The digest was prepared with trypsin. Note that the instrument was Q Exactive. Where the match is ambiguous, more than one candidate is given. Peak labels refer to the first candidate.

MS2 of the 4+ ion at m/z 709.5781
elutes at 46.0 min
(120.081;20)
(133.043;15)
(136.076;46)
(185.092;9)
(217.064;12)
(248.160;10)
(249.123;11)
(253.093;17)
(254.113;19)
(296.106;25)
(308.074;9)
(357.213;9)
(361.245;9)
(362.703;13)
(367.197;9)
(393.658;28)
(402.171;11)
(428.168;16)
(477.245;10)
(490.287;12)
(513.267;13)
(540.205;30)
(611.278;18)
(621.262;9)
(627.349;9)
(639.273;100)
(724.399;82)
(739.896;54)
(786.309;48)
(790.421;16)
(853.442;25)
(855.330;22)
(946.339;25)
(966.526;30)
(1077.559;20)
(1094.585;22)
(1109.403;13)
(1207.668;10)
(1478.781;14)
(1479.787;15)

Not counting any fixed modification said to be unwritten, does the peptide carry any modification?
Yes. Modification entry: oxidation on M7 and carbamidomethylation on C8.

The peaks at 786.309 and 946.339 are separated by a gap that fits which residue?
The two peaks differ by 160.030; this matches cysteine (C) with carbamidomethylation, residue mass 160.031.

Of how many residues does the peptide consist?
Its length is 24 residues.

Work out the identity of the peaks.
[(248.160, "y(2)"), (361.245, "y(3)"), (490.287, "y(4)"), (627.349, "y(5)"), (724.399, "y(6)"), (362.703, "y(6)^2"), (853.442, "y(7)"), (966.526, "y(8)"), (1094.585, "y(9)"), (1207.668, "y(10)"), (1478.781, "y(13)"), (739.896, "y(13)^2"), (790.421, "y(14)^2"), (253.093, "b(2)"), (540.205, "b(5)"), (639.273, "b(6)"), (786.309, "b(7)"), (393.658, "b(7)^2"), (946.339, "b(8)"), (1109.403, "b(9)"), (1077.559, "y(9)-NH3"), (621.262, "b(6)-H2O"), (611.278, "a(6)"), (185.092, "internal PS"), (249.123, "internal FT"), (308.074, "internal M(ox)C(cam)"), (477.245, "internal LEPH"), (513.267, "internal PSSIQ"), (120.081, "F immonium"), (133.043, "C(cam) immonium"), (136.076, "Y immonium"), (1479.787, "y(13)+i")]

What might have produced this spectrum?
HDETGVM(ox)C(cam)YFTPSSIQLEPHELTK
ID confidence: 99%

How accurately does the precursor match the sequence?
Calculated m/z 709.5796 implies an error of -2.1 ppm.

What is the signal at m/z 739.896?
m/z 739.896 is labelled y(13)^2, which refers to the last 13 residues (PSSIQLEPHELTK), charge 2+.